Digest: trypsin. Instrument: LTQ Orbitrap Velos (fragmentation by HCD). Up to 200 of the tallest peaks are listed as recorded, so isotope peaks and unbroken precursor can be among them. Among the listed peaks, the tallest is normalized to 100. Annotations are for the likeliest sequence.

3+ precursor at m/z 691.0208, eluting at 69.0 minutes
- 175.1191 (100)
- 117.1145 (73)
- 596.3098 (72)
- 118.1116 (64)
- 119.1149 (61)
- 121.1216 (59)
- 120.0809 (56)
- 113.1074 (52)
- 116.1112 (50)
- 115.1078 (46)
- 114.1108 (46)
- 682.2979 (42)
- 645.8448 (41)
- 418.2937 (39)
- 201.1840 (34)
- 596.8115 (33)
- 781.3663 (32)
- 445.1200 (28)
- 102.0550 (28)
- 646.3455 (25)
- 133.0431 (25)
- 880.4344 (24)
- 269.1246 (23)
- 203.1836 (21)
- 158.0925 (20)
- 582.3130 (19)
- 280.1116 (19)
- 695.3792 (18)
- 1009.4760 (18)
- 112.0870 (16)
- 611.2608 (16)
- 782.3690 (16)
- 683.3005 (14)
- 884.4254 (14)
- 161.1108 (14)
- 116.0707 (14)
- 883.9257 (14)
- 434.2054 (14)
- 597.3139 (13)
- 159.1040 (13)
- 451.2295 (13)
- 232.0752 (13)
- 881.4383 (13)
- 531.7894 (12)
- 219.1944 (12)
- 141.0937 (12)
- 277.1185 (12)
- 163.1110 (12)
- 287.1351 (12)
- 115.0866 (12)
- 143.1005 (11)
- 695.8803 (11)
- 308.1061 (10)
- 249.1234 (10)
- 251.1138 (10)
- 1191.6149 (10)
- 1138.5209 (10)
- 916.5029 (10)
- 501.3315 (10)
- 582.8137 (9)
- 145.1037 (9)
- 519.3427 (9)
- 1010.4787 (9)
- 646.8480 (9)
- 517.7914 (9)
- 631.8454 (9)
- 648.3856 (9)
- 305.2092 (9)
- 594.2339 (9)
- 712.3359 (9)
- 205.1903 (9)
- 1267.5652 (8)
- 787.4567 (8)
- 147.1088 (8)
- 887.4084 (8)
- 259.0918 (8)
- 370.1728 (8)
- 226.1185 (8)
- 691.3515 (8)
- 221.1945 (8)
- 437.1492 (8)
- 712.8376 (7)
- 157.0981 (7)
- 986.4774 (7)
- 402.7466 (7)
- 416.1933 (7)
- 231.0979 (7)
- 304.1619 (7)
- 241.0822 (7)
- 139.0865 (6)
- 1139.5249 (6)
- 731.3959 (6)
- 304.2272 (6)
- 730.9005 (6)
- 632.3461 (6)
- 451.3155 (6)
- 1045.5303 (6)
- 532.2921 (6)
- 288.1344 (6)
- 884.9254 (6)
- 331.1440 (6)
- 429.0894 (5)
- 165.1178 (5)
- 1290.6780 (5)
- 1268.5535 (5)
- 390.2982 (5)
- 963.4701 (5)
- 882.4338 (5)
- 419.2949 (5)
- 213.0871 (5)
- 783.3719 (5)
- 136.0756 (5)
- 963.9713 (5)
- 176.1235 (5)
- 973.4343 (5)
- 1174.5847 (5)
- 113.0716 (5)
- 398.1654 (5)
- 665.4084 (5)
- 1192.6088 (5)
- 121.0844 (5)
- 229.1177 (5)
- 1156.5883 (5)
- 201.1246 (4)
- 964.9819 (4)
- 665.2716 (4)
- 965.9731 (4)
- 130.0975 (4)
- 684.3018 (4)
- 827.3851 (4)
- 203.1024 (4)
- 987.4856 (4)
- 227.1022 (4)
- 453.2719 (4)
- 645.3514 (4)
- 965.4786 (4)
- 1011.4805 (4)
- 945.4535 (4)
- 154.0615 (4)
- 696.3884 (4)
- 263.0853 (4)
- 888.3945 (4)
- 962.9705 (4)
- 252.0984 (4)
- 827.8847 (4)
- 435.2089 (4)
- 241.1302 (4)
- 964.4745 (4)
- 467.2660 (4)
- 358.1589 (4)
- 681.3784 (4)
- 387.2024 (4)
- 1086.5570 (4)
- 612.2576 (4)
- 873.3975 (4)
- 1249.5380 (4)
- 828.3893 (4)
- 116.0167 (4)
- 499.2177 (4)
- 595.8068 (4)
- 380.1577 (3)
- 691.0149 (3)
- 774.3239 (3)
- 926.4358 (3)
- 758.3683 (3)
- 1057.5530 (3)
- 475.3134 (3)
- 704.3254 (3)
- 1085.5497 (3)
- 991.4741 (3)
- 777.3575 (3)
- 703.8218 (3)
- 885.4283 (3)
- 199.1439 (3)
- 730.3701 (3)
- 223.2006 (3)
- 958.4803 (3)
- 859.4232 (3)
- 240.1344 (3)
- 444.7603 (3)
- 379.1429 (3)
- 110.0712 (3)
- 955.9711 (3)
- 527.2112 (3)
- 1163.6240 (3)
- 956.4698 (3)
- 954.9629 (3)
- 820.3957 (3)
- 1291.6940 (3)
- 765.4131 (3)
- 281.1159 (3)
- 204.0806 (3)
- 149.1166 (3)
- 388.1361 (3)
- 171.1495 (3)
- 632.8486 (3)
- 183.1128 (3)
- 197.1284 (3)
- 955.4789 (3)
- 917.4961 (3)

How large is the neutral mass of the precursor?
Using (m/z − 1.00728) × 3, the mass is 2070.041 Da.

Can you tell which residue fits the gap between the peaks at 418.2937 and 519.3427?
The two peaks differ by 101.0490; this matches threonine (T), residue mass 101.0477.

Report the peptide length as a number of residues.
Residue count: 14.

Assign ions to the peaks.
175.1191 y1, 304.1619 y2, 451.2295 y3, 226.1185 y3(2+), 611.2608 y4, 682.2979 y5, 781.3663 y6, 880.4344 y7, 1009.4760 y8, 1138.5209 y9, 1267.5652 y10, 712.3359 y11(2+), 827.3851 y13(2+), 418.2937 b1, 519.3427 b2, 648.3856 b3, 402.7466 b4(2+), 467.2660 b5(2+), 531.7894 b6(2+), 1191.6149 b7, 596.3098 b7(2+), 1290.6780 b8, 645.8448 b8(2+), 695.3792 b9(2+), 730.9005 b10(2+), 158.0925 y1-NH3, 287.1351 y2-NH3, 434.2054 y3-NH3, 594.2339 y4-NH3, 665.2716 y5-NH3, 991.4741 y8-H2O, 703.8218 y11-NH3(2+), 501.3315 b2-H2O, 787.4567 b4-NH3, 916.5029 b5-NH3, 1174.5847 b7-NH3, 390.2982 a1, 1163.6240 a7, 691.0149 p(3+), 171.1495 internal VV-CO, 199.1439 internal VV, 201.1246 internal EV-CO, 203.1024 internal TE-CO, 204.0806 internal AC(cam)-CO, 213.0871 internal TE-H2O, 229.1177 internal EV, 231.0979 internal TE, 232.0752 internal AC(cam), 241.0822 internal EE-H2O, 249.1234 internal FE-CO, 259.0918 internal EE, 277.1185 internal FE, 280.1116 internal C(cam)F-CO, 308.1061 internal C(cam)F, 331.1440 internal VAC(cam), 358.1589 internal EEV, 379.1429 internal AC(cam)F, 387.2024 internal TER, 388.1361 internal EEE, 437.1492 internal C(cam)FE, 102.0550 E immonium, 112.0870 R-NH3 immonium, 133.0431 C(cam) immonium, 305.2092 tag ion, 113.1074 tag reporter, 114.1108 tag reporter, 115.1078 tag reporter, 116.1112 tag reporter, 117.1145 tag reporter, 118.1116 tag reporter, 119.1149 tag reporter, 121.1216 tag reporter, 176.1235 y1 iso1, 281.1159 internal C(cam)F-CO iso1, 419.2949 b1 iso1, 435.2089 y3-NH3 iso1, 532.2921 b6(2+) iso1, 596.8115 b7(2+) iso1, 597.3139 b7(2+) iso2, 612.2576 y4 iso1, 646.3455 b8(2+) iso1, 646.8480 b8(2+) iso2, 683.3005 y5 iso1, 684.3018 y5 iso2, 691.3515 p(3+) iso1, 695.8803 b9(2+) iso1, 696.3884 b9(2+) iso2, 704.3254 y11-NH3(2+) iso1, 712.8376 y11(2+) iso1, 731.3959 b10(2+) iso1, 782.3690 y6 iso1, 783.3719 y6 iso2, 827.8847 y13(2+) iso1, 828.3893 y13(2+) iso2, 881.4383 y7 iso1, 882.4338 y7 iso2, 917.4961 b5-NH3 iso1, 1010.4787 y8 iso1, 1011.4805 y8 iso2, 1139.5249 y9 iso1, 1192.6088 b7 iso1, 1268.5535 y10 iso1, 1291.6940 b8 iso1

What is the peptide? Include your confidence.
(itraq8)-LTEREEEVVAC(cam)FER
Conf.: 99%

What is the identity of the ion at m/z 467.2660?
m/z 467.2660: b5(2+), the first 5 residues (LTERE), charge 2+.

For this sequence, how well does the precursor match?
The calculated value is m/z 691.0192, and the resulting error is +2.3 ppm.

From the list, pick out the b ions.
b1, b2, b3, b4, b5, b6, b7, b8, b9 and b10.

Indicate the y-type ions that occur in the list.
y1, y2, y3, y4, y5, y6, y7, y8, y9, y10, y11 and y13.